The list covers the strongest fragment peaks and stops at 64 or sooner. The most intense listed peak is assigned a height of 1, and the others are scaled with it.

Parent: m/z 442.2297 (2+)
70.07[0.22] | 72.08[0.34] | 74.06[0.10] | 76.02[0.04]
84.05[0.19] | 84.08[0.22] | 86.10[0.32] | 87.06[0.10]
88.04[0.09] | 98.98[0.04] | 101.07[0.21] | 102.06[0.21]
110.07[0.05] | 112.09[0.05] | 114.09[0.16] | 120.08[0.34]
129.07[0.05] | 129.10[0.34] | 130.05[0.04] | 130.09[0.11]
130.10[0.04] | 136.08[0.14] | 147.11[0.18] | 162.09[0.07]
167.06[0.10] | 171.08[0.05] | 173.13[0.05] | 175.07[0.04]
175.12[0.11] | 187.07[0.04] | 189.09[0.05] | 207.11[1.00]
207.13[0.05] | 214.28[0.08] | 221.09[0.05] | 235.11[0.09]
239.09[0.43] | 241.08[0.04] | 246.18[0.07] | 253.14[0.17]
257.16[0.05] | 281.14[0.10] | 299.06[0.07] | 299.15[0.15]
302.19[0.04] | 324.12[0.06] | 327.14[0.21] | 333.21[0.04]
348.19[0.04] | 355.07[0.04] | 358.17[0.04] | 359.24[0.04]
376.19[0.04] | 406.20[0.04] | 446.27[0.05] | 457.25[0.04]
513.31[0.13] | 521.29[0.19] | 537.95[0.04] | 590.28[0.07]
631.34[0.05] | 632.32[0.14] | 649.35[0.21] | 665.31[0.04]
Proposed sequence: SFQSTSVK
Estimated confidence: 0.98
Mods: none; Precursor mass error: +0.2 ppm; Bond coverage: 5 of 7; Source protein: LIM domain and actin-binding protein 1 (LIMA1, Q9UHB6); Position in protein: 596-603; Organism: Homo sapiens; Neutral mass: 882.445 Da
Interpreted peaks:
y(1)	147.11
y(2)	246.18
y(3)	333.21
y(5)	521.29
y(6)	649.35
b(2)	235.11
y(1)-H2O	129.10
y(1)-NH3	130.09
y(6)-H2O	631.34
y(6)-NH3	632.32
a(2)	207.11
Imm-V	72.08
Imm-T	74.06
Imm-Q-NH3	84.05
Imm-K-NH3	84.08
Imm-Q	101.07
Imm-F	120.08

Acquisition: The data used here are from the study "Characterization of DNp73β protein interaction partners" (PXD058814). Organism of origin: Homo sapiens. Sample details: strain: Saos-2; material: cells; extract: co-immunoprecipitate. The digestion used trypsin. The fragmentation method was HCD, and the measurements were made on Q Exactive HF.